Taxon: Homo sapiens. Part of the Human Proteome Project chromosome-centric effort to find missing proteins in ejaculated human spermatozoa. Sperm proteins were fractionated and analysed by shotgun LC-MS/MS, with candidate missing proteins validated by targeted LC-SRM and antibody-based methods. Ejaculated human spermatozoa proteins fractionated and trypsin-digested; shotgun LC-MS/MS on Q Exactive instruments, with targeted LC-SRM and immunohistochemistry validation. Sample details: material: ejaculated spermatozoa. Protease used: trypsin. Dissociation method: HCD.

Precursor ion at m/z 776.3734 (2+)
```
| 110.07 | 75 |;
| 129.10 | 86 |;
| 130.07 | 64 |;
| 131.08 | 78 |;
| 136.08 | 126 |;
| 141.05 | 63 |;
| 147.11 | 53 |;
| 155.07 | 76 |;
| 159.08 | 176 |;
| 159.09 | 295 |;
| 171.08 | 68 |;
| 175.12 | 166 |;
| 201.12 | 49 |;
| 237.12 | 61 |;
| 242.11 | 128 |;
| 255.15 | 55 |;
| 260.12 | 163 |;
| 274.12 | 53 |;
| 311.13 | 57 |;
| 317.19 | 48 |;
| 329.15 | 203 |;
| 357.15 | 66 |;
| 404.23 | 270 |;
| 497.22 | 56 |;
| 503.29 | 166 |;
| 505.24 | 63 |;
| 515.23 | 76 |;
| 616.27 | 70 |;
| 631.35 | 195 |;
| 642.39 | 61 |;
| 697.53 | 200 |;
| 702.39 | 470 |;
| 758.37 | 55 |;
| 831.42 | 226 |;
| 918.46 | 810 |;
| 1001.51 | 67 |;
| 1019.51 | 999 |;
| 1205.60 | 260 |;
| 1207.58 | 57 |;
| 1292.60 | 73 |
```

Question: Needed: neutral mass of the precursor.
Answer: Neutral mass: 1550.732 Da; formula: (m/z − 1.00728) × 2.

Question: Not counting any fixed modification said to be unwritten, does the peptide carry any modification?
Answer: No reportable modification.

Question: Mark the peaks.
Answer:
y1	175.12
y3	317.19
y4	404.23
y5	503.29
y6	631.35
y7	702.39
y8	831.42
y9	918.46
y10	1019.51
y11	1205.60
y12	1292.60
b2	159.08
b3	260.12
y10-H2O	1001.51
b3-H2O	242.11
b4-H2O	329.15
b5-H2O	515.23
b6-H2O	616.27
a2	131.08
int. SW	274.12
immonium W	159.09

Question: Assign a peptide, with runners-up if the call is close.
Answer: SATSWTSEAQVSAAR (99%)

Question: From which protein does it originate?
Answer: Orphan sodium- and chloride-dependent neurotransmitter transporter NTT5 (SLC6A16, Q9GZN6), residues 41 to 55.

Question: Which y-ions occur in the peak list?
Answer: y1, y3, y4, y5, y6, y7, y8, y9, y10, y11 and y12.